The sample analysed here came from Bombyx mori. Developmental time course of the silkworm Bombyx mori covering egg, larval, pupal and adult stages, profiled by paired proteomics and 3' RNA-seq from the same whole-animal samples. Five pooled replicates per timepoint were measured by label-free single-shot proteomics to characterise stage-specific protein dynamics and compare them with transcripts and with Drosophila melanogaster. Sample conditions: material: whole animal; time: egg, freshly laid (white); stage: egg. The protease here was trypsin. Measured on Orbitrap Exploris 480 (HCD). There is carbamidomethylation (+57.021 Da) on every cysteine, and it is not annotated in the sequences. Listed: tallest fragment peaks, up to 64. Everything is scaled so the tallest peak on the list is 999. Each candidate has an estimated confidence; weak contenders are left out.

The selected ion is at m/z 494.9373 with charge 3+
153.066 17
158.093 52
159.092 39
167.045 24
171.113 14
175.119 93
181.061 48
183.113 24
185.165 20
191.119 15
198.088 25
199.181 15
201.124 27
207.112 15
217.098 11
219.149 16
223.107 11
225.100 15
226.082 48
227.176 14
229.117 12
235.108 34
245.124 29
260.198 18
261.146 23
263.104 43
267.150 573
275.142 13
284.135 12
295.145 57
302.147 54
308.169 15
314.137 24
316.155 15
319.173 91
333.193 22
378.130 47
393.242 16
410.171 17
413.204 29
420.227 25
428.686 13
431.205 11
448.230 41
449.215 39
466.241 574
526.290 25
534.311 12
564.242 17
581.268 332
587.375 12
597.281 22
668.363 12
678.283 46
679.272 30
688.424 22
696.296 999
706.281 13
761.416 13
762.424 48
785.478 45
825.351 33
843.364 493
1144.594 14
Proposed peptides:
1. GIHSAMTPTDVLIK, 99%
Molecular formula: C65H111N17O20S
Theoretical neutral mass: 1481.7912 Da
Mass error: -0.8 ppm
Cleavages seen: 8 of 13
Assigned peaks:
b(2)+	171.113
y(2)+	260.198
b(3)+	308.169
y(7)++	393.242
b(5)-H2O+	448.230
b(5)+	466.241
y(5)+	587.375
b(6)+	597.281
y(6)+	688.424
y(7)+	785.478